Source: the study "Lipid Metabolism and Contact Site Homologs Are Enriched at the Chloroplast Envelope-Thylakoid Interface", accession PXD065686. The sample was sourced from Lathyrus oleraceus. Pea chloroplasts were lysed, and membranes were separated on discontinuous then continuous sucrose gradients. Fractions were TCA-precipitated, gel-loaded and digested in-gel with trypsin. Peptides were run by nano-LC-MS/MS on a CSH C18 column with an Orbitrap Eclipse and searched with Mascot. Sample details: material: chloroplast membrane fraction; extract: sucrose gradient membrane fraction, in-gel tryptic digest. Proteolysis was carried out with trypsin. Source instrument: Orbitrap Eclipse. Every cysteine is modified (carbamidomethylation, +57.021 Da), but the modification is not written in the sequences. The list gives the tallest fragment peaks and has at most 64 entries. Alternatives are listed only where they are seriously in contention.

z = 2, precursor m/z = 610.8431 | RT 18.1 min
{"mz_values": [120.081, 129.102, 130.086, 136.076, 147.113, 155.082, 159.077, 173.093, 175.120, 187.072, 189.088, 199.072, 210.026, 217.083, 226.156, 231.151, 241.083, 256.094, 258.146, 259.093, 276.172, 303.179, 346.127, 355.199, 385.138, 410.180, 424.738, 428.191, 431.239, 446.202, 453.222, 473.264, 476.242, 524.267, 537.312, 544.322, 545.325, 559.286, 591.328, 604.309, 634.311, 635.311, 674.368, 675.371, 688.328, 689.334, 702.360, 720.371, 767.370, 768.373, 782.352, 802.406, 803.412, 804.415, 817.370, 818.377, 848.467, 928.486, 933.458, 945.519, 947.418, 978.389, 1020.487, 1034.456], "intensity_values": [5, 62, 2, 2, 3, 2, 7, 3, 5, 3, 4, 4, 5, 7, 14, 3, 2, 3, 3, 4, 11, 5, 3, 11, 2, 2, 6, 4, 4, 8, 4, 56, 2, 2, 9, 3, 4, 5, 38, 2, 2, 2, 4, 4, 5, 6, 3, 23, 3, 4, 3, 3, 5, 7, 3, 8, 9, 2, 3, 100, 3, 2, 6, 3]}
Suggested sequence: FKPKEPYVGR
Posterior probability: 0.99
Modifications: none
Monoisotopic mass: 1219.6713 Da
Error: +0.2 ppm
Share of listed intensity explained: 55%
Bonds covered: 6 of 9
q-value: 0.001
Order not fixed by the main ion series: P6-G9
Identified fragments: imm F 120.081 | imm Y 136.076 | y1 175.120 | internal KP 226.156 | internal KE 258.146 | b2 276.172 | internal PKE 355.199 | y7 2+ 424.738 | y8 2+ 473.264 | y9 2+ 537.312 | y5 591.328 | y6-H2O 702.360 | y6 720.371 | y7 848.467 | y8-NH3 928.486 | y8 945.519
Apparently also in the isolation window: EASEEEIQGAR/2 at m/z 609.78, with y3 303.179 | y4 431.239 | y5 544.322 | y7 802.406